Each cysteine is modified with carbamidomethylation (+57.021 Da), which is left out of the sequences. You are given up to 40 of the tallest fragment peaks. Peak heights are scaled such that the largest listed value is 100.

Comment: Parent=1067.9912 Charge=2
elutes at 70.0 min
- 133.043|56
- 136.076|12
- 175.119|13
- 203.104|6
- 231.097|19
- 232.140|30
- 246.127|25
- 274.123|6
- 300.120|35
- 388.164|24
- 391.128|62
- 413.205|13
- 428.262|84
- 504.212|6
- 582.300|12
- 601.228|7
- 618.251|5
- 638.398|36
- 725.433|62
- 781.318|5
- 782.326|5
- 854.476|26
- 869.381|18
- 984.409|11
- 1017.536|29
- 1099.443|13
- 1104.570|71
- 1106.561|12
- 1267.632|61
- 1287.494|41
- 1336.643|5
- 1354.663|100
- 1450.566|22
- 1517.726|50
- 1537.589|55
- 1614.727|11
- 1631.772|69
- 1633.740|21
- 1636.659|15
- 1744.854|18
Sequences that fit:
#1 TECINYSYSYESPLPVGR, confident, 99%
PTMs: only the fixed ones
Formula: C94H139N23O32S
Calculated mass: 2133.9677 Da
Share of listed intensity explained: 76%
Cleavages seen: 14 of 17
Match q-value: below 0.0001
From protein: Proteasome subunit alpha type (LOC101266633, A0A3Q7GA27)
Protein positions: 90-107
Protein's organism: Solanum lycopersicum
Measured neutral mass: 2133.968 Da
Order not shown by the fragments: T1-E2, P13-L14, P15-V16
What each peak is:
175.119 y1
232.140 y2
428.262 y4
638.398 y6
725.433 y7
854.476 y8
1017.536 y9
1104.570 y10
1267.632 y11
1354.663 y12
1517.726 y13
1631.772 y14
1744.854 y15
231.097 b2
391.128 b3
504.212 b4
618.251 b5
781.318 b6
1336.643 y12-H2O
601.228 b5-NH3
203.104 a2
246.127 int. CI-CO
274.123 int. CI
388.164 int. CIN
133.043 immonium C(cam)
136.076 immonium Y
782.326 b6 iso1
Likely interfering peptide: GIGDGTVSYGMDDGDDIYMR, charge 2, m/z 1068.94; its peaks: y7 869.381, y8 984.409, y9 1099.443, y11 1287.494, y12 1450.566, y13 1537.589, y14 1636.659

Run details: Sample source (organism): Solanum lycopersicum. Proteomes of tomato Micro-Tom wild type and gh3 mutant stamens are compared. Stamens from 10 mm buds were sampled under normal conditions and after 5 days of heat stress. The design tests genotype and heat effects. Conditions of this sample: strain: Micro-Tom; material: stamens from 10 mm floral buds. Proteins were cut into peptides with trypsin. Measured on Q Exactive.